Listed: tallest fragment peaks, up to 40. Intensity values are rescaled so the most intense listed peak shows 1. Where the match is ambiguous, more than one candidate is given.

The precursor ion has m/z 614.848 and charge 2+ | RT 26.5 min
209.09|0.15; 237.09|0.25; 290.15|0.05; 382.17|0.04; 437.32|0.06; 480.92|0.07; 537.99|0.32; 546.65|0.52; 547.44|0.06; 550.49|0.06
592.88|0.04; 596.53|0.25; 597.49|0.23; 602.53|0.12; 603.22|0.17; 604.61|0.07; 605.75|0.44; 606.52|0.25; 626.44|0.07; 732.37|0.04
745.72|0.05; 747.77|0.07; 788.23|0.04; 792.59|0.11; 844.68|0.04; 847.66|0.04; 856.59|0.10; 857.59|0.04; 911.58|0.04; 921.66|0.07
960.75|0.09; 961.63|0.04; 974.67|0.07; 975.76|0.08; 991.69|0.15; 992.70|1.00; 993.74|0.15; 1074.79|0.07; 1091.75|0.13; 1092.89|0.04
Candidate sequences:
- HVAER[Label:13C(6)15N(4)]PFLNK[Label:13C(6)15N(2)] 0.99
PTMs: a heavy SILAC label on R5 and a heavy SILAC label on K10 | Elemental formula: C43[13C]12H87N11[15N]6O14 | Theoretical neutral mass: 1227.6843 Da | Share of listed intensity explained: 62% | Bond coverage: 8 of 9 | Source protein: Pyruvate oxidase (poxB, A0A0H3KIX5) | Position in protein: 328-337 | Residues the ladder does not order: P6-F7
Identified fragments: b2 = 237.09, b3-H2O = 290.15, b4 = 437.32, b8^2 = 480.92, b9^2 = 537.99, y9^2 = 546.65, parent-H2O^2 = 605.75, y5 = 626.44, y6 = 792.59, b7 = 847.66, y7 = 921.66, b8 = 960.75, b8 iso1 = 961.63, y8-H2O = 974.67, y8 = 992.70, y8 iso1 = 993.74, y9 = 1091.75, y9 iso1 = 1092.89

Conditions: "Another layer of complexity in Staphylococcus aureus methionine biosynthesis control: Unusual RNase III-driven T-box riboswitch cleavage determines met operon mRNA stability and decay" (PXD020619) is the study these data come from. The sample was prepared from Staphylococcus aureus subsp. aureus str. Newman. The peptides come from proteins digested with trypsin. Fragmentation used: CID. Fragment masses are of low resolution, good to about 0.5 m/z.